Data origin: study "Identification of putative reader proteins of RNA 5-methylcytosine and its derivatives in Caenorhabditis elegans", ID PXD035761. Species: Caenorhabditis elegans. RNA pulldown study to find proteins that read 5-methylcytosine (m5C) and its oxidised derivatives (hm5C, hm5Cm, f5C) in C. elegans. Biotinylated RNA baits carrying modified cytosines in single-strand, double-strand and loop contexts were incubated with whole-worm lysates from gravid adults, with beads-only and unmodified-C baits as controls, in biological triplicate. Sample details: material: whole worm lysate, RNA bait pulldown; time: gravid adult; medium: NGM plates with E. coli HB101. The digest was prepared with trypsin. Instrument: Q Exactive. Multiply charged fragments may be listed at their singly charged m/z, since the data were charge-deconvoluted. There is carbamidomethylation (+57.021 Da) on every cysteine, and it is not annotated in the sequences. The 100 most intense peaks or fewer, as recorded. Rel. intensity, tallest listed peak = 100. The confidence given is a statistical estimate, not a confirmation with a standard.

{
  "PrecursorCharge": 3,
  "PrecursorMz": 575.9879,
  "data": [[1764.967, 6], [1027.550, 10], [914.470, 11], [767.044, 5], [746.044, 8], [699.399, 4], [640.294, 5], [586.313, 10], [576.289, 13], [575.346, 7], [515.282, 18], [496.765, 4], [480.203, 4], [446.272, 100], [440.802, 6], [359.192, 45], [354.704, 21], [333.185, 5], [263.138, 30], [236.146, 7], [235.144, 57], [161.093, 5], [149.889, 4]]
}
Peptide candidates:
- TSNIAREAALLAGVPDK (probable)
PTMs: none | Calculated mass: 1724.9421 Da | Matched intensity: 27% | Backbone bonds with an ion: 5 of 16 | Source protein: Probable 3-ketoacyl-CoA thiolase (hadb-1, P34255) | Residues: 84-100 | Taxon: Caenorhabditis elegans | Order not fixed by the main ion series: T1-A9, G13-V14, P15-K17
Labelled peaks: y3 at 359.192; y5 at 515.282; y6 at 586.313; y7 at 699.399; b9 at 914.470; b10 at 1027.550; a2 at 161.093